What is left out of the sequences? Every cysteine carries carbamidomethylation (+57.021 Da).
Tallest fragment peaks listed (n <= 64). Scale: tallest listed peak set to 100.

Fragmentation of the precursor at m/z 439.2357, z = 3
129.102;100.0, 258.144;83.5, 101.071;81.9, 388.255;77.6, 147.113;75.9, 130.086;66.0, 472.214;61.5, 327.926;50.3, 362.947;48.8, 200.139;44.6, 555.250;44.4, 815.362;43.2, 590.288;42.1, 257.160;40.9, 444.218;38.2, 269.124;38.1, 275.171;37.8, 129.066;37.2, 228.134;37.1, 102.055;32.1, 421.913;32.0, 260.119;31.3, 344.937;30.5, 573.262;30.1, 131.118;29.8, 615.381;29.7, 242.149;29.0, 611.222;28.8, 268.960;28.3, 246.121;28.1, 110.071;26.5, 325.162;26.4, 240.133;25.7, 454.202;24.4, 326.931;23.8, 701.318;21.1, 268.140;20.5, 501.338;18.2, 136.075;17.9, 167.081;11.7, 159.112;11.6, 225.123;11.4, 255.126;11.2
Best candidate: ERGETQNILQK (very strong)
PTMs: none
Molecular formula: C54H94N18O20
Theoretical neutral mass: 1314.6892 Da
Error: -3.0 ppm
Observed mass: 1314.685 Da
Order not shown by the fragments: E1-E4
Ion assignments:
* 147.11 = y1
* 275.17 = y2
* 388.26 = y3
* 501.34 = y4
* 615.38 = y5
* 472.21 = b4
* 573.26 = b5
* 701.32 = b6
* 815.36 = b7
* 129.10 = y1-H2O
* 130.09 = y1-NH3
* 257.16 = y2-H2O
* 258.14 = y2-NH3
* 268.14 = b2-H2O
* 269.12 = b2-NH3
* 325.16 = b3-H2O
* 454.20 = b4-H2O
* 555.25 = b5-H2O
* 102.06 = a1
* 444.22 = a4
* 200.14 = internal NI-CO
* 228.13 = internal NI
* 242.15 = internal LQ
* 101.07 = Q immonium

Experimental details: This one is from Rattus norvegicus. Experimental condition: method: nanoLC-MS/MS, data-dependent acquisition, label-free. Enzyme: trypsin.